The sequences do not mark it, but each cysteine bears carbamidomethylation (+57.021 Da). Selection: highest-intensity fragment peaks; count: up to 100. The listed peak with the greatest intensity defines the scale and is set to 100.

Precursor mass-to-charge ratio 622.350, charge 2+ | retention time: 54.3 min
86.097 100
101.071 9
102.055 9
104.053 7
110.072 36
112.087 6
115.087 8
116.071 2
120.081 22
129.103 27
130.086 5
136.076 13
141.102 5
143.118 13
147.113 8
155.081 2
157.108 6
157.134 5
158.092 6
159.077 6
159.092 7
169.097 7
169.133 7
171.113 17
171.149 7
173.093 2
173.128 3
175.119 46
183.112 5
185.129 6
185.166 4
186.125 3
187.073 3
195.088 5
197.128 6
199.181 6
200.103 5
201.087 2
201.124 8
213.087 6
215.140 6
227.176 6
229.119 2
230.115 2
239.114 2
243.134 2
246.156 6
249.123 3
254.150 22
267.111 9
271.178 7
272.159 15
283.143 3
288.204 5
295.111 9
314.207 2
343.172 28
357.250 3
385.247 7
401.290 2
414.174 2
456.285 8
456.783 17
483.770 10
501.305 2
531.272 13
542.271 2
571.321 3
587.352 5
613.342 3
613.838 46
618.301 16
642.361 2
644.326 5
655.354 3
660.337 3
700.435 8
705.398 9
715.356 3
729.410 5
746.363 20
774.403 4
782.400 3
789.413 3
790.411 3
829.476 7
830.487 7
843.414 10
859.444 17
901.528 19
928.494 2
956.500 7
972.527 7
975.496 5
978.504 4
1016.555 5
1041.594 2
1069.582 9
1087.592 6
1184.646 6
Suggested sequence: RADAVMAQLLR
Probability: 0.50
Other candidates: RADAVMAQLIR, probability 0.50
Measured neutral mass: 1242.685 Da
Peak labels for the first candidate:
immonium L/I	86.097
immonium Q	101.071
immonium M	104.053
immonium R-NH3	112.087
y(1)-H2O	157.108
y(1)-NH3	158.092
y(1)	175.119
y(2)-NH3	271.178
y(2)	288.204
b(3)	343.172
y(3)	401.290
prec-H2O 2+	613.342
prec-NH3 2+	613.838
b(7)	715.356
y(7)	830.487
b(8)	843.414
y(8)	901.528
b(9)	956.500
y(9)	1016.555
a(10)	1041.594
b(10)	1069.582
y(10)	1087.592

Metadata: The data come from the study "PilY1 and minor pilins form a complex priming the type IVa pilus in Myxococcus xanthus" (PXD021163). Organism(s): Myxococcus xanthus DK 1622. Protease for the digest: trypsin. Spectra from Q Exactive.